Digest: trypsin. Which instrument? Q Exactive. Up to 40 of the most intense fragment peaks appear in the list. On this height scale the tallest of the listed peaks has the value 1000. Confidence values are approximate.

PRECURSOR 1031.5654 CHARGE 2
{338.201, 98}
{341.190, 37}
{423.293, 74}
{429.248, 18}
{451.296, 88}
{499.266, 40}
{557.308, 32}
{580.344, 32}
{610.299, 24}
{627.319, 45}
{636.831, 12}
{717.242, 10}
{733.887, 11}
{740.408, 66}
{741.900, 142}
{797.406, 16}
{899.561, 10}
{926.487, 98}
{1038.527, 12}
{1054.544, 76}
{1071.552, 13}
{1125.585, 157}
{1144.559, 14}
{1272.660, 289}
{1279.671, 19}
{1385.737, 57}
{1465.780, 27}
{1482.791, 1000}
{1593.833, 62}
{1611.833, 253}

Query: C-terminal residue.
Lysine (K).

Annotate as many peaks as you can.
341.190 y3
429.248 int PIFA
451.296 b4
499.266 y5
557.308 int PIFAQ
610.299 y6-NH3
627.319 y6
636.831 y11(2+)
740.408 y7
741.900 y13(2+)
926.487 y8
1054.544 y9
1125.585 y10
1272.660 y11
1385.737 y12
1465.780 y13-NH3
1482.791 y13
1593.833 y14-H2O
1611.833 y14

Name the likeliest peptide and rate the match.
(pyro)-QILIEPIFAQWIQSAHGK, secure, 99%